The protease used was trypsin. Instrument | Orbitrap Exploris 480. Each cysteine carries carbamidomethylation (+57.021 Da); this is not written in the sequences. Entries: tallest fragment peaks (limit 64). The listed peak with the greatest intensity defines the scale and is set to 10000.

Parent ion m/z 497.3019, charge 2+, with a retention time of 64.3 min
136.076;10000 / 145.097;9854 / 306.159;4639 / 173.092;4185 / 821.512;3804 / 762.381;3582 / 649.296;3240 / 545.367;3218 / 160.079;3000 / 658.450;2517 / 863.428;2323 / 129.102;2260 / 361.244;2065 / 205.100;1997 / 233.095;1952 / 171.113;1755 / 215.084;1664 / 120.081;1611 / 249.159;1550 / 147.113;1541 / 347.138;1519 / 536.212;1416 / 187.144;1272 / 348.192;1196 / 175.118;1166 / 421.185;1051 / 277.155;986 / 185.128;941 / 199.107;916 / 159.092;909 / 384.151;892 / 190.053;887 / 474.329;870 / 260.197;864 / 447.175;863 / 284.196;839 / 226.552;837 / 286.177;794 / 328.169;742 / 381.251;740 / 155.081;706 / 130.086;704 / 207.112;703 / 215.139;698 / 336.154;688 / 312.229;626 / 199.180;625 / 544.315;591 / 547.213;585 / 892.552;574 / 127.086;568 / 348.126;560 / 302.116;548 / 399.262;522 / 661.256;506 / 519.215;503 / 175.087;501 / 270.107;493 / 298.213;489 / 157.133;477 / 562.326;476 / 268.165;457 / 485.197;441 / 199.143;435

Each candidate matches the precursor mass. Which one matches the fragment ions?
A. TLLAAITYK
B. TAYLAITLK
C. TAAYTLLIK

Which one? B, TAYLAITLK.

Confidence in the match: 99%
What each peak is: y1-18 at 129.102, y1-17 at 130.086, imm(Y) at 136.076, a2 at 145.097, y1 at 147.113, b2-18 at 155.081, int LA-28 at 157.133, b2 at 173.092, int LA at 185.128, int IT-28 at 187.144, int IT at 215.139, int YL-28 at 249.159, y2 at 260.197, int AIT-18 at 268.165, int YL at 277.155, int AIT at 286.177, int LAI at 298.213, b3 at 336.154, int AYL at 348.192, y3 at 361.244, int LAIT at 399.262, y4 at 474.329, y5 at 545.367, y6 at 658.450, y7 at 821.512, y8 at 892.552
Looks chimeric with: MTLLDDMR (2+, m/z 497.74): y1 at 175.118, b2 at 233.095, y2 at 306.159, y3 at 421.185, y4 at 536.212, y5 at 649.296, y6 at 762.381, y7 at 863.428